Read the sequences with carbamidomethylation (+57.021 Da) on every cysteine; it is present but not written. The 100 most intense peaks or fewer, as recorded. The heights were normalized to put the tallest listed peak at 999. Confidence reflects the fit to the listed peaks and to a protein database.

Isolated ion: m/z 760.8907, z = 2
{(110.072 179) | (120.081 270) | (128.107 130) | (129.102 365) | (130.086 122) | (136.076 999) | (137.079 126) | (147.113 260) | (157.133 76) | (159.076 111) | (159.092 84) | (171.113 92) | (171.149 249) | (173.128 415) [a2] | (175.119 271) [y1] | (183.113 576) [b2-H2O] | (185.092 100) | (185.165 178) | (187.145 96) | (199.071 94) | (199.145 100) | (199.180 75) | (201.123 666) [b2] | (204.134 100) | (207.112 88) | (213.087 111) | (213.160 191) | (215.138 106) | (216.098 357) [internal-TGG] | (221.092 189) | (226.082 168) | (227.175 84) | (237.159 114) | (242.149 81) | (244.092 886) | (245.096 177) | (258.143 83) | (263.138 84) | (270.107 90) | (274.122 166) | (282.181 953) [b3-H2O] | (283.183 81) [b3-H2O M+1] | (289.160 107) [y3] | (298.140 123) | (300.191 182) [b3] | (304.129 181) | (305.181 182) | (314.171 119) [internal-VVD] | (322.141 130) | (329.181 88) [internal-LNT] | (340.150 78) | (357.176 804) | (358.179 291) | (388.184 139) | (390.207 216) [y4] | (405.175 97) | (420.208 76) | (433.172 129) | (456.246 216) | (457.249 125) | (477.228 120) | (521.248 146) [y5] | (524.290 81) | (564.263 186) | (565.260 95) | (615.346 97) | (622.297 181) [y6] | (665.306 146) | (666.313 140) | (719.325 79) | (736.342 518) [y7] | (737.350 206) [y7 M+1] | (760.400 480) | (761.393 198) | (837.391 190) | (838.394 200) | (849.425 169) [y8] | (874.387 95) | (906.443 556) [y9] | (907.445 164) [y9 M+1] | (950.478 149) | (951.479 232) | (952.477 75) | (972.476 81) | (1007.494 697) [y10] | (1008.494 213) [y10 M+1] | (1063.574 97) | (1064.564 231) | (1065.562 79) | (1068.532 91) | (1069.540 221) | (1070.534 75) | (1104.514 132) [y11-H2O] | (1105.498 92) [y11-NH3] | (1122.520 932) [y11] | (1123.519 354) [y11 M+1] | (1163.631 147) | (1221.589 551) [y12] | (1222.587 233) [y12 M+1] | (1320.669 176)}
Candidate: VTVVDTGLNTMTGGR (confidence 0.99)
Modified residues: none | Calculated mass: 1519.7664 Da | Cleavages seen: 12 of 14 | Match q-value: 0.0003 | Order not shown by the fragments: V1-T2
Likely co-fragmented peptide: NEIVILTATSGDTGK, charge 2, m/z 759.90; its peaks: 147.113 y1, 204.134 y2, 244.092 b2, 305.181 y3, 357.176 b3, 420.208 y4, 456.246 b4, 477.228 y5, 564.263 y6, 665.306 y7, 837.391 y9, 950.478 y10

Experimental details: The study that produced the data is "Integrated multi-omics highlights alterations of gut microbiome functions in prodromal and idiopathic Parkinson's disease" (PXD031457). Recorded for this sample: organism: human gut metagenome; material: feces. Digestion of the proteins employed trypsin. Run on Q Exactive HF.